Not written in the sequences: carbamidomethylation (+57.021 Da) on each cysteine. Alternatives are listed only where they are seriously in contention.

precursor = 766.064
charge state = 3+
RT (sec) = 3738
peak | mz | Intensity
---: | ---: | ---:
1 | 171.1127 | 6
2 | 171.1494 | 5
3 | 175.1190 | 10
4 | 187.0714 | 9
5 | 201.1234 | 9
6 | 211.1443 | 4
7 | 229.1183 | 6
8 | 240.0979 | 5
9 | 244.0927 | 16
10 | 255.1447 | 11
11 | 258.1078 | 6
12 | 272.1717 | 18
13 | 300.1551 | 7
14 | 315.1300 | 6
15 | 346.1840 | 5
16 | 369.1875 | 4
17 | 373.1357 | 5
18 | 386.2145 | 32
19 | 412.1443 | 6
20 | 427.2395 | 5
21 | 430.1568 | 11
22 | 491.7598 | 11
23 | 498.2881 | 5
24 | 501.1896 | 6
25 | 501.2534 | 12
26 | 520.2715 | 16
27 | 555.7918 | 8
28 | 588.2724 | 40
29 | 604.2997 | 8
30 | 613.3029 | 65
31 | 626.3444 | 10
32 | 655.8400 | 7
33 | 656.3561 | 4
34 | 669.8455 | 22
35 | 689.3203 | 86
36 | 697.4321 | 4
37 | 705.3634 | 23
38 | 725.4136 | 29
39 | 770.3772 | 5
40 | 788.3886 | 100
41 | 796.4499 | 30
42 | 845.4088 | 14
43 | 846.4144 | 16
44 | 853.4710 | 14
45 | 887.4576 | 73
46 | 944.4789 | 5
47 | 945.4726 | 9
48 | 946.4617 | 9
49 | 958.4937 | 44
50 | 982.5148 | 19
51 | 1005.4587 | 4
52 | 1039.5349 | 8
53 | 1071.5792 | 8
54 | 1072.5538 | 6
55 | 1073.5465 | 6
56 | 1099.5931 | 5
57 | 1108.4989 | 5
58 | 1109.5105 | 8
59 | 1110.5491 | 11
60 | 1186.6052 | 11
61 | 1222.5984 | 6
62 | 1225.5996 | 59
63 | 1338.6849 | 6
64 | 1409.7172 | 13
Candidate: RPLMGAVAGEGADLAVVTSDNPR (0.99)
Modified residues: none | Formula: C96H162N30O33S | Monoisotopic mass: 2295.1641 Da | Explained intensity: 84% | Cleavages seen: 17 of 22 | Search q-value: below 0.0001 | Protein match: UDP-N-acetylmuramoyl-L-alanyl-D-glutamate--2,6-diaminopimelate ligase (murE, Q1D0S5) | Position in protein: 391-413 | Taxon: Myxococcus xanthus | Residues whose order the peaks leave open: R1-M4, G5-A6, S19-D20
Peaks accounted for: 788.3886: y7+, 689.3203: y6+, 887.4576: y8+, 613.3029: b13++, 1225.5996: b13+, 958.4937: y9+, 588.2724: y5+, 386.2145: y3+, 796.4499: b8+, 725.4136: b7+, 705.3634: b15++, 669.8455: b14++, 982.5148: b10+, 272.1717: y2+, 520.2715: b11++, 244.0927: int. GEG, 853.4710: b9+, 1409.7172: b15+, 491.7598: b10++, 1186.6052: y11+, 255.1447: y2-NH3+, 175.1190: y1+, 626.3444: b6+, 187.0714: int. GE, 201.1234: int. VT, 1039.5349: b11+, 604.2997: b13-H2O++, 555.7918: b12++, 1071.5792: y10+, 300.1551: int. ADL, 1338.6849: b14+, 229.1183: int. DL, 258.1078: int. AGE, 171.1127: int. AV, 315.1300: int. AGEG, 427.2395: b9++, 770.3772: y7-H2O+, 498.2881: b4+, 240.0979: int. AGE-H2O, 373.1357: int. EGAD, 369.1875: y3-NH3+, 211.1443: int. PL

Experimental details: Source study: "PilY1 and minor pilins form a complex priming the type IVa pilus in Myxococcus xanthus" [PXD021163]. Sample origin: Myxococcus xanthus DK 1622. Experimental condition: strain: DK1622 derivative. Proteins were cut into peptides with trypsin. Which instrument? Q Exactive.